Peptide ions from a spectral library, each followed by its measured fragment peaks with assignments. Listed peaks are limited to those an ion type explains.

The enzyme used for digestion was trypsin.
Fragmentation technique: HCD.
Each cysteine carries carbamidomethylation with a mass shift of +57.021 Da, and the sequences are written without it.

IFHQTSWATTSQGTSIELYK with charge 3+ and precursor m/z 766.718
147.113 130 <y1>
159.091 393 <immonium W>
173.091 75 <int. AT>
266.124 87 <int. HQ>
274.120 91 <int. SW>
310.175 174 <y2>
398.218 140 <b3>
423.258 111 <y3>
477.243 133 <b8-H2O++>
510.772 105 <y9-H2O++>
552.303 141 <y4>
605.304 99 <y11-NH3++>
696.343 117 <b6-H2O>
714.366 134 <b6>
752.418 161 <y6>
853.466 117 <y7>
900.437 162 <b7>
910.492 1000 <y8>
953.465 118 <b8-H2O>
971.477 162 <b8>
1021.524 139 <y9-NH3>
1038.554 92 <y9>
1054.516 98 <b9-H2O>
1125.574 415 <y10>
1156.555 115 <b10-NH3>
Certainty: firm

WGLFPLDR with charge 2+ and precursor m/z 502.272
159.092 619 <immonium W>
175.119 452 <y1>
183.149 38 <int. PL-CO>
211.144 22 <int. PL>
244.108 530 <b2>
250.645 82 <y4++>
273.119 36 <y2-NH3>
290.146 44 <y2>
326.172 54 <int. PLD>
357.192 143 <b3>
403.232 51 <y3>
482.272 35 <y4-H2O>
483.256 154 <y4-NH3>
493.758 140 <precursor-NH3++>
500.283 1000 <y4>
629.338 46 <y5-H2O>
647.350 842 <y5>
760.436 375 <y6>
817.457 885 <y7>
Certainty: firm

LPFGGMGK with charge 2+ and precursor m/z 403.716
147.112 387 <y1>
183.148 144 <a2>
186.123 90 <y2-H2O>
204.134 311 <y2>
211.143 113 <b2>
217.133 304 <int. PF-CO>
245.128 107 <int. PF>
262.118 145 <int. FGG>
335.174 109 <y3>
347.172 750 <y7++>
392.197 150 <y4>
449.217 581 <y5>
596.284 1000 <y6>
693.336 450 <y7>
Certainty: firm

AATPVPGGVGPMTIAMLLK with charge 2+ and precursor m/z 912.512
147.112 116 <y1>
169.134 334 <int. PV-CO>
197.128 198 <int. PV>
199.108 120 <int. TP>
212.103 154 <int. PGG>
244.129 115 <b3>
260.197 95 <y2>
298.176 130 <int. TPV>
311.171 178 <int. VPGG>
323.171 115 <b4-H2O>
422.240 205 <b5-H2O>
440.251 129 <b5>
575.360 49 <y5>
692.887 678 <y14++>
999.565 48 <y9-H2O>
1017.581 152 <y9>
1074.603 424 <y10>
1230.697 94 <y12>
1287.702 150 <y13>
1384.771 1000 <y14>
Certainty: firm

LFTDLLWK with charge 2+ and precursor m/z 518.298
147.113 132 <y1>
159.092 157 <immonium W>
217.082 89 <int. TD>
233.165 1000 <a2>
261.161 148 <b2>
300.170 73 <int. LW>
315.182 41 <y2-H2O>
316.167 108 <y2-NH3>
330.166 560 <int. TDL>
333.192 839 <y2>
342.203 40 <int. DLL>
364.150 132 <int. FTD>
443.251 218 <int. TDLL>
446.276 239 <y3>
459.225 40 <b4-H2O>
477.237 118 <b4>
559.362 238 <y4>
572.311 90 <b5-H2O>
674.390 120 <y5>
775.435 826 <y6>
904.496 109 <y7-H2O>
922.502 328 <y7>
Certainty: firm